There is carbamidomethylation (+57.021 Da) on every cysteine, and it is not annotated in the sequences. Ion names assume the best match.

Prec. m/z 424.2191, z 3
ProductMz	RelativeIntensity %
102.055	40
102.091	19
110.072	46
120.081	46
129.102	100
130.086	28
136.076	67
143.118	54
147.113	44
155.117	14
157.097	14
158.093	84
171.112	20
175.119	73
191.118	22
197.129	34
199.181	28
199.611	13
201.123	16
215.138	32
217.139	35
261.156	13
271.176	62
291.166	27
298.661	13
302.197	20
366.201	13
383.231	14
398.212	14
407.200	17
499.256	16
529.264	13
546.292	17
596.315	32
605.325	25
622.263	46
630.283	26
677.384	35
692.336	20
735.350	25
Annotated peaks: 147.11 [y1 +K] | 261.16 [y3 +GG] | 398.21 [y4 +H] | 199.61 [y4(2+)] | 499.26 [y5 +T] | 596.32 [y6 +P] | 298.66 [y6(2+)] | 155.12 [b1 +[+26.0157]-K] | 383.23 [b3 +DL] | 546.29 [b4 +Y] | 129.10 [y1-H2O] | 130.09 [y1-NH3] | 366.20 [b3-NH3] | 529.26 [b4-NH3] | 102.06 [imm. E] | 110.07 [imm. H] | 136.08 [imm. Y]
Interpretation: [+26.0157]-KDLYEPTHGGK
Estimated confidence: very likely
Modified residues: an acetaldehyde adduct on the N-terminus; Share of listed intensity explained: 39%; Cleavages seen: 8 of 10; Measured neutral mass: 1269.635 Da

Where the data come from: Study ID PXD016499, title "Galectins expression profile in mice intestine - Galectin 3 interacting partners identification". organism=Mus musculus. Sample details: strain: C57BL/6; material: jejunum enterocytes. Digestion protease: trypsin. Precursor fragmentation: HCD.